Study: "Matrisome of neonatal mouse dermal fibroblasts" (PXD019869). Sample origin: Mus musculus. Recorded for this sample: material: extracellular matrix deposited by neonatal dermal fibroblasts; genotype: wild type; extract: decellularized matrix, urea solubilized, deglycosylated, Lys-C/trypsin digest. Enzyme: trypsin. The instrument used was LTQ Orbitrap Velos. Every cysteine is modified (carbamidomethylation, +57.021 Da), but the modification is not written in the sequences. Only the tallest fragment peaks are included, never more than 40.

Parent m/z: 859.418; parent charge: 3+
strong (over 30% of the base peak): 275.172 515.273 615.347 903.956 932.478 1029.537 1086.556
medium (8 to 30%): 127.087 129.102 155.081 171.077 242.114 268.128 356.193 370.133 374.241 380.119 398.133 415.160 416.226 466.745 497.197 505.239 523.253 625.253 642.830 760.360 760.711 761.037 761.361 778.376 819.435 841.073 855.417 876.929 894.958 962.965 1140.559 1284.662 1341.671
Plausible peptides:
* GNDGAVGAAGPP(ox)GPTGPTGPP(ox)GFP(ox)GAVGAK | unlikely
Fragment annotation: 275.17 [y3] | 374.24 [y4] | 615.35 [y7] | 819.44 [y9] | 932.48 [y10] | 466.75 [y10^2] | 1029.54 [y11] | 515.27 [y11^2] | 1086.56 [y12] | 1284.66 [y14] | 642.83 [y14^2] | 1341.67 [y15] | 855.42 [y19^2] | 903.96 [y20^2] | 415.16 [b5] | 129.10 [y1-18] | 894.96 [y20-18^2] | 398.13 [b5-17] | 497.20 [b6-17] | 625.25 [b8-17] | 127.09 [GP-28 internal] | 155.08 [GP internal] | 171.08 [P(ox)G internal] | 242.11 [P(ox)GA internal] | 268.13 [GPP(ox) internal] | 523.25 [PP(ox)GPTG internal]